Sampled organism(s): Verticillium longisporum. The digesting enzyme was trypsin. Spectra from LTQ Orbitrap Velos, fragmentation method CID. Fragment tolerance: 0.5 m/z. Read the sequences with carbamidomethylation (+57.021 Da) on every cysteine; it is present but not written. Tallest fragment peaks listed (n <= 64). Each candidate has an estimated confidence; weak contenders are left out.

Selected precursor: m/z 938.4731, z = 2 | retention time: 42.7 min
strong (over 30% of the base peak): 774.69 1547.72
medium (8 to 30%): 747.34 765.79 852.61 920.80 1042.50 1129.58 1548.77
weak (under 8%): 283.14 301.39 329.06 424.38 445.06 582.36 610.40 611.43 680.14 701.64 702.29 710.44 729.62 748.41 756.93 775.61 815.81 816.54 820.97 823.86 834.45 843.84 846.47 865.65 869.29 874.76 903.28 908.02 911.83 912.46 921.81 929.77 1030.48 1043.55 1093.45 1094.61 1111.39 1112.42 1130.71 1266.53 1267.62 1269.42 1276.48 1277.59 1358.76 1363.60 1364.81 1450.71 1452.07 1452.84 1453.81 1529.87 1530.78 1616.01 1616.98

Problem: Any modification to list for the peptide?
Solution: No, there is none to report.

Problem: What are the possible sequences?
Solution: ATGVPSSFSPVVHWYNK, probability 99%

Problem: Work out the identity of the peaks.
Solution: b4+ (329.06), y3+ (424.38), y4+ (610.40), y4+ M+1 (611.43), y5+ or b8+ (747.34), y13-H2O++ or y13-NH3++ (765.79), y13++ (774.69), y6+ (846.47), y15++ (852.61), b11+ (1030.48), y8+ (1042.50), y8+ M+1 (1043.55), y9+ or b12+ (1129.58), b13+ (1266.53), b13+ M+1 (1267.62), y10+ (1276.48), y10+ M+1 (1277.59), y11+ (1363.60), b14+ (1452.84), b14+ M+1 (1453.81), y13-H2O+ (1529.87), y13-NH3+ (1530.78), y13+ (1547.72), y13+ M+1 (1548.77)